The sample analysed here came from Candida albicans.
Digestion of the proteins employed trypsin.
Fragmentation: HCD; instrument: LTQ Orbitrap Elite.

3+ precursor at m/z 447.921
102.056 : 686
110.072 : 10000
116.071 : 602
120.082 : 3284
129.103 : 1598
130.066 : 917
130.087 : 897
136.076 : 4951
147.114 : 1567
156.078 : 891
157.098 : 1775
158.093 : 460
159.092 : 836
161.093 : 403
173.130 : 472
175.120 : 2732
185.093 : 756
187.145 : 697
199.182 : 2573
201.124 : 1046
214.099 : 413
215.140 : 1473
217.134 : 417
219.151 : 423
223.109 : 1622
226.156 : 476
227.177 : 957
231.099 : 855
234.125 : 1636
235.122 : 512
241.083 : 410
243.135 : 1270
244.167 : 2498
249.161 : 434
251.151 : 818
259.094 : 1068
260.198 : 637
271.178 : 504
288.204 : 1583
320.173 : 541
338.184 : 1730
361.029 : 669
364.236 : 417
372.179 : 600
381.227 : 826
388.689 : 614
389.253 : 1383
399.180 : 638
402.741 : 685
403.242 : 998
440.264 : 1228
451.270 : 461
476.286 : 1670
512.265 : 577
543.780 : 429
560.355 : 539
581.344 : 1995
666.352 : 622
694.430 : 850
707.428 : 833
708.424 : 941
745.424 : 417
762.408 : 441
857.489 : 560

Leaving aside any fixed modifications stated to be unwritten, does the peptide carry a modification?
Negative.

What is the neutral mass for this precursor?
1340.741 Da, which is the difference m/z − 1.00728 multiplied by 3.

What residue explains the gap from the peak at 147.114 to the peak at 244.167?
Here the gap is 97.053, a match for proline (P) with its residue mass of 97.053.

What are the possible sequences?
#1 ILEEYLSLHPK | confident

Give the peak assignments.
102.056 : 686 [imm(E)]
110.072 : 10000 [imm(H)]
116.071 : 602 [?]
120.082 : 3284 [?]
129.103 : 1598 [y1-18]
130.066 : 917 [?]
130.087 : 897 [y1-17]
136.076 : 4951 [imm(Y)]
147.114 : 1567 [y1]
156.078 : 891 [?]
157.098 : 1775 [?]
158.093 : 460 [?]
159.092 : 836 [?]
161.093 : 403 [?]
173.130 : 472 [?]
175.120 : 2732 [?]
185.093 : 756 [?]
187.145 : 697 [?]
199.182 : 2573 [a2]
201.124 : 1046 [?]
214.099 : 413 [?]
215.140 : 1473 [?]
217.134 : 417 [?]
219.151 : 423 [?]
223.109 : 1622 [?]
226.156 : 476 [y2-18]
227.177 : 957 [b2]
231.099 : 855 [?]
234.125 : 1636 [?]
235.122 : 512 [?]
241.083 : 410 [?]
243.135 : 1270 [?]
244.167 : 2498 [y2]
249.161 : 434 [?]
251.151 : 818 [?]
259.094 : 1068 [?]
260.198 : 637 [?]
271.178 : 504 [?]
288.204 : 1583 [?]
320.173 : 541 [int SLH-18]
338.184 : 1730 [int SLH]
361.029 : 669 [?]
364.236 : 417 [?]
372.179 : 600 [int LEE]
381.227 : 826 [y3]
388.689 : 614 [?]
389.253 : 1383 [?]
399.180 : 638 [?]
402.741 : 685 [?]
403.242 : 998 [?]
440.264 : 1228 [?]
451.270 : 461 [int LSLH]
476.286 : 1670 [?]
512.265 : 577 [?]
543.780 : 429 [?]
560.355 : 539 [?]
581.344 : 1995 [y5]
666.352 : 622 [?]
694.430 : 850 [y6]
707.428 : 833 [?]
708.424 : 941 [?]
745.424 : 417 [?]
762.408 : 441 [?]
857.489 : 560 [y7]

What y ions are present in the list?
y1, y2, y3, y5, y6 and y7.

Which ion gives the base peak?
At m/z 110.072: imm(H), corresponding to the immonium ion of histidine.